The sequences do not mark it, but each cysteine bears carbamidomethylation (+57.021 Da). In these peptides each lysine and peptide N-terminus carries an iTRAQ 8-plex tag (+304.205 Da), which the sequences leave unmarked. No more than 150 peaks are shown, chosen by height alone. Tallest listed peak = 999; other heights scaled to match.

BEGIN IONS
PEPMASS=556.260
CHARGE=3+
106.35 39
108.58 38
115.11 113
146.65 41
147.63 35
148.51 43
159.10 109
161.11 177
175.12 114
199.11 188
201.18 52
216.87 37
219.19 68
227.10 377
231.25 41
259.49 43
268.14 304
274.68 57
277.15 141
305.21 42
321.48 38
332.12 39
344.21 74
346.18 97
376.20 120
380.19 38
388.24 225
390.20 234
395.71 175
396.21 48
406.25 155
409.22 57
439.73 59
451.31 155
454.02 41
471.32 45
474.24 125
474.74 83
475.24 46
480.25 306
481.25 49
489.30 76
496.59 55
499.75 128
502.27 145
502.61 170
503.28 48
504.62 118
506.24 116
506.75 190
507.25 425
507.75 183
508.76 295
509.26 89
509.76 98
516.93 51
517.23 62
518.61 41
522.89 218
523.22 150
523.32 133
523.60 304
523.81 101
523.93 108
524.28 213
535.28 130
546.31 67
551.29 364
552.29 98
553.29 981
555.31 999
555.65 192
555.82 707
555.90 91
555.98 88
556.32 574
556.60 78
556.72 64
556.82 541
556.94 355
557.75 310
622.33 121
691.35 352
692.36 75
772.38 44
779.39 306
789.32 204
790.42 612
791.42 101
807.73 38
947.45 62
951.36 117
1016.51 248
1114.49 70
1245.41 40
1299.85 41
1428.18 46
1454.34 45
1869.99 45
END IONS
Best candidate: TM[+15.9949]PEVS[+79.9663]AAASFR, 0.99
Modifications: oxidation on M2 and phosphorylation on S6; Calculated monoisotopic mass: 1665.7740 Da; Bond coverage: 9 of 11; Protein match: Nitrate/nitrite transporter (PTTT1_LOCUS48196, A0A8J9X9F9); Residues: 236-247; Neutral mass: 1665.758 Da
Marked peaks: y1 175.12 | y3 409.22 | y4 480.25 | y5 551.29 | y6 622.33 | y7 789.32 | y10 1114.49 | b1 406.25 | b2 553.29 | b4 779.39 | y7-H3PO4 691.35 | y7-H3PO4++ 346.18 | y8-H3PO4 790.42 | y8-H3PO4++ 395.71 | y10-H3PO4 1016.51 | y10-H3PO4++ 508.76 | precursor-H3PO4+++ 523.60 | internal PE-CO 199.11 | internal PE 227.10 | cleaved tag 305.21 | reporter ion 115.11 | y8-H3PO4++ 13C 396.21 | y10-H3PO4++ 13C 509.26 | y10-H3PO4++ 13C2 509.76 | precursor-H3PO4+++ 13C 523.93 | y8-H3PO4 13C 791.42

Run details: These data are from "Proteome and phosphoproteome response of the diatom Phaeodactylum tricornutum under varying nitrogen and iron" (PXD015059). The sample was taken from Phaeodactylum tricornutum. The sample: material: cells. Protease used: trypsin. Instrument = LTQ Orbitrap Velos.